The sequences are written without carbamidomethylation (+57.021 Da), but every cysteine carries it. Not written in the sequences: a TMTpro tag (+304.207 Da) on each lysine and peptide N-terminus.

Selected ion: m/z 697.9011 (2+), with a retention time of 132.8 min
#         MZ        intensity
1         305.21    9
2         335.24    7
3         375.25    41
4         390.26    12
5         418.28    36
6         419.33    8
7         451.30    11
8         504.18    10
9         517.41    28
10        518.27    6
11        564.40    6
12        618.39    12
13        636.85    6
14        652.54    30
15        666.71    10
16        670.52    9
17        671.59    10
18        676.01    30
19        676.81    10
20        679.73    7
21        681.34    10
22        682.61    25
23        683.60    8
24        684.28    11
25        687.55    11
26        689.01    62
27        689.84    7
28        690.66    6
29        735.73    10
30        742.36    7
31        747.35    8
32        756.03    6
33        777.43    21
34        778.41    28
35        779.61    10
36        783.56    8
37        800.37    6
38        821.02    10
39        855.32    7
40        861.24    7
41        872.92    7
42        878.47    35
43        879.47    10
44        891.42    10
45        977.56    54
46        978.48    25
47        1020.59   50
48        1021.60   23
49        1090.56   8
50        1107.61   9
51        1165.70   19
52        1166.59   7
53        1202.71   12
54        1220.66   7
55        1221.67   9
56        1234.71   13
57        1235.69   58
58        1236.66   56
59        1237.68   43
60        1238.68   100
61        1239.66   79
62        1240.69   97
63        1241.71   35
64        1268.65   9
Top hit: LVTCLESLR
Match confidence: almost certain
Chemical formula: C54[13C]7H108N14[15N]2O18S; Monoisotopic mass: 1393.7924 Da; Precursor mass error: -3.4 ppm; Share of listed intensity explained: 38%; Bonds covered: 8 of 8; Measured neutral mass: 1393.788 Da; Order not fixed by the main ion series: none
Ions assigned: 375.25 y3+ | 390.26 a1+ | 418.28 b1+ | 419.33 b1+ 13C | 504.18 y4+ | 517.41 b2+ | 518.27 b2+ 13C | 618.39 b3+ | 689.01 prec-H2O++ | 777.43 y6+ | 778.41 b4+ | 779.61 b4+ 13C | 878.47 y7+ | 879.47 y7+ 13C | 891.42 b5+ | 977.56 y8+ | 978.48 y8+ 13C | 1020.59 b6+ | 1021.60 b6+ 13C | 1090.56 b7-NH3+ | 1107.61 b7+ | 1202.71 b8-H2O+ | 1220.66 b8+

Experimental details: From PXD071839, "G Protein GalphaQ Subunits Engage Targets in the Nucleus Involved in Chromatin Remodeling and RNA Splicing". Biological source: Homo sapiens. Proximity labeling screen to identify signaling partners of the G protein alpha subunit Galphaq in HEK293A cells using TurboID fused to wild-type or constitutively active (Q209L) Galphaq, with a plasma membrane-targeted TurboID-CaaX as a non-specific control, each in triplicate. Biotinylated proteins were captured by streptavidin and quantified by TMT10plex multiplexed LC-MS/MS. The peptides come from proteins digested with trypsin. Tandem mass spectra were obtained on Orbitrap Fusion by means of CID fragmentation. Expect fragment mass errors of up to 0.5 m/z.